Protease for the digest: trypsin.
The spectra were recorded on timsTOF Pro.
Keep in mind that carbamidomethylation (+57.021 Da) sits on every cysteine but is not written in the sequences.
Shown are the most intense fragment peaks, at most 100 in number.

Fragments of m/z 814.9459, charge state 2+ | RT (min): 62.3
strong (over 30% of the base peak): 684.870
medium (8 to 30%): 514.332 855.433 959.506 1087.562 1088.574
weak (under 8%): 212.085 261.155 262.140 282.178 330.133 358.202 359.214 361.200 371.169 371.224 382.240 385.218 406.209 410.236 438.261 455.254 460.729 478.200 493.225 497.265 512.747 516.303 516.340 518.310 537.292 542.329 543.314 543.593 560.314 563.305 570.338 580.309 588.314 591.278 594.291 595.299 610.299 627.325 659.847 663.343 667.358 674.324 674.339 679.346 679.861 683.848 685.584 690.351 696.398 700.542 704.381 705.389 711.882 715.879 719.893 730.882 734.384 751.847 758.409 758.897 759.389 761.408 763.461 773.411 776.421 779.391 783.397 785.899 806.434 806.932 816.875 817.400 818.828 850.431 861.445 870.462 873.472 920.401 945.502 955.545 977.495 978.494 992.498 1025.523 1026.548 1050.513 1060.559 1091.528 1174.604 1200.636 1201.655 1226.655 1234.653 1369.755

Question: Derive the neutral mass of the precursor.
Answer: Taking the proton mass 1.00728 off the m/z and then multiplying by 2 gives 1627.877 Da.

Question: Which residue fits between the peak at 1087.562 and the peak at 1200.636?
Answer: The spacing of 113.074 matches leucine or isoleucine (L/I), whose residue mass is 113.084.

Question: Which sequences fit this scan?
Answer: LFPALQSVVNQAVDK (confidence 99%)

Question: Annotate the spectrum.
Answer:
m/z 261.16: b2
m/z 262.14: y2
m/z 282.18: int(PAL)
m/z 358.20: b3
m/z 361.20: y3
m/z 410.24: int(PALQ)
m/z 497.27: int(PALQS)
m/z 514.33: a5
m/z 542.33: b5
m/z 560.31: y5
m/z 674.34: y6
m/z 684.87: y13^2
m/z 758.41: y14^2
m/z 773.41: y7
m/z 806.43: precursor-NH3^2
m/z 806.93: precursor-NH3^2 isotope
m/z 855.43: y8-NH3
m/z 955.55: b9
m/z 959.51: y9
m/z 1087.56: y10
m/z 1088.57: y10 isotope
m/z 1200.64: y11

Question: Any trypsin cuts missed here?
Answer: There are none.

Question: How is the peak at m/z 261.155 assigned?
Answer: mz=261.155; ion=b2; description=the first 2 residues (LF), charge 1+

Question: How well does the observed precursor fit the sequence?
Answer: The deviation from the calculated m/z of 814.9540 is -9.9 ppm.